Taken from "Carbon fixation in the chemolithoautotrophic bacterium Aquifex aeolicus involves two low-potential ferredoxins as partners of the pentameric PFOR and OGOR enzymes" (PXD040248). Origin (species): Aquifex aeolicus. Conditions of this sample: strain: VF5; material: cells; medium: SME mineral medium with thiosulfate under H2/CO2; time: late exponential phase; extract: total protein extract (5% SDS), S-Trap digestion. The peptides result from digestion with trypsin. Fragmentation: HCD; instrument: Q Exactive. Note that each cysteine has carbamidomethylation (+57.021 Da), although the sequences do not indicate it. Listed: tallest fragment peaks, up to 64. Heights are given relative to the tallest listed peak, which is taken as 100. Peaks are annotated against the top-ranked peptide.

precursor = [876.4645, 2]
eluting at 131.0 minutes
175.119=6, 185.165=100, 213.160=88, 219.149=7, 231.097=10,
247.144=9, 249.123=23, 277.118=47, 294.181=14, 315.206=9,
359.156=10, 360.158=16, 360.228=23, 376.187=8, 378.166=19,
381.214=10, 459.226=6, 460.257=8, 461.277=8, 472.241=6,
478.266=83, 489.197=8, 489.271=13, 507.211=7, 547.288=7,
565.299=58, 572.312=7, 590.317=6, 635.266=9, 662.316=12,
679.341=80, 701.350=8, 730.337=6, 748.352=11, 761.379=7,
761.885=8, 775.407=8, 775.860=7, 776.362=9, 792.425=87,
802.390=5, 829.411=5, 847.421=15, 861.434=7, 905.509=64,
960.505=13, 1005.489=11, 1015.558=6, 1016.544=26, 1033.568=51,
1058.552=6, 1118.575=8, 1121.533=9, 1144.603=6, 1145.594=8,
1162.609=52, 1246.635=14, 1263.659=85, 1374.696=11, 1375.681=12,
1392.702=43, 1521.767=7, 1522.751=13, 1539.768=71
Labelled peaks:
  185.165 a2+
  213.160 b2+
  219.149 internal VF-CO
  231.097 internal ET
  247.144 internal VF
  249.123 internal FE-CO
  277.118 internal FE
  294.181 y2+
  359.156 internal TEQ
  360.158 internal FET-H2O
  360.228 b3+
  376.187 internal VFE
  378.166 internal FET
  381.214 y3+
  460.257 y4-H2O+
  461.277 a4+
  472.241 internal TEQL
  478.266 y4+
  489.271 b4+
  507.211 internal FETE
  547.288 y5-H2O+
  565.299 y5+
  572.312 b5-H2O+
  590.317 b5+
  662.316 y6-NH3+
  679.341 y6+
  701.350 b6-H2O+
  761.379 y13-H2O++
  761.885 y13-H2O++ 13C
  792.425 y7+
  829.411 b7-H2O+
  847.421 b7+
  905.509 y8+
  960.505 b8+
  1015.558 y9-H2O+
  1016.544 y9-NH3+
  1033.568 y9+
  1144.603 y10-H2O+
  1145.594 y10-NH3+
  1162.609 y10+
  1246.635 y11-NH3+
  1263.659 y11+
  1374.696 y12-H2O+
  1375.681 y12-NH3+
  1392.702 y12+
  1521.767 y13-H2O+
  1522.751 y13-NH3+
  1539.768 y13+
Suggested sequence: IVFETEQLLNSPSFK
Confidence: firm, 99%
Other candidates: none close
Molecular formula: C81H126N18O25
Calculated monoisotopic mass: 1750.9142 Da
Intensity explained: 91%
Backbone bonds with an ion: 12 of 14
Species: Aquifex aeolicus
Neutral mass: 1750.914 Da